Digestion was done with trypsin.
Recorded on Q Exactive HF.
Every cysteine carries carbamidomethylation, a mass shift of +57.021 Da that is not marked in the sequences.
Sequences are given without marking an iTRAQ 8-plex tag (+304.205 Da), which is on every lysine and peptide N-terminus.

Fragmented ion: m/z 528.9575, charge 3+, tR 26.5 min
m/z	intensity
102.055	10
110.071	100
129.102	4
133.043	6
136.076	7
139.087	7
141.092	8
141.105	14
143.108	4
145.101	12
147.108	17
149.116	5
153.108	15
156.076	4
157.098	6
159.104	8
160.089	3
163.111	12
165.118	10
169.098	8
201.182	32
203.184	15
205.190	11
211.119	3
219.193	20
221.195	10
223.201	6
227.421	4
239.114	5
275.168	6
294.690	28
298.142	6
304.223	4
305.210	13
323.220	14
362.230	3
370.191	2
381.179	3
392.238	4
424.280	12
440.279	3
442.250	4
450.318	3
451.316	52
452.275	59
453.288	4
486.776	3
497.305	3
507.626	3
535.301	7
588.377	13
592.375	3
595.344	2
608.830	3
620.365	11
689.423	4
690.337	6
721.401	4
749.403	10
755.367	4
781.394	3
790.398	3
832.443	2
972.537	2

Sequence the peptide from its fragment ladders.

The precursor ion at m/z 528.9575 carries charge 3+, so its neutral mass is 1583.851 Da.

y series, C-terminal end first, starting from the mass of water plus a proton (19.018):
y1 451.316: +432.298 = K(+304.21)
y2 588.377: +137.061 = H
y3 689.423: +101.046 = T
From the final y ion to the full peptide (MH+): 895.43 = residues not identified by this step

Starting from a proton (1.007), the b series reads from the N-terminus:
b1 452.275: +451.268 = F with the terminal +304.21
b3 620.365: +168.090 = a gap that could be A + P
b4 749.403: +129.038 = E

b 749.403 plus y 689.423 differs from the neutral mass plus two protons by 147.04 = M(+15.99)

So far the sequence reads F[gap 168.090]EM(+15.99)THK, with masses in place of the unread parts.

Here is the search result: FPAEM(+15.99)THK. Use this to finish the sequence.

PA accounts for the 168.090 gap (calc. 168.090).
The peptide's calculated mass is 1583.859 Da.

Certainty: 0.99
Ion assignments:
- Imm-E, 102.06
- Imm-H, 110.07
- int(PA), 169.10
- int(TH-CO), 211.12
- int(TH), 239.11
- y2++, 294.69
- cleaved tag, 305.21
- a1+, 424.28
- y1+, 451.32
- b1+, 452.28
- precursor-CH4SO+++, 507.63
- y2+, 588.38
- a3+, 592.38
- b3+, 620.37
- y3+, 689.42
- b4+, 749.40
- b5-CH4SO+, 832.44
- y6-CH4SO+, 972.54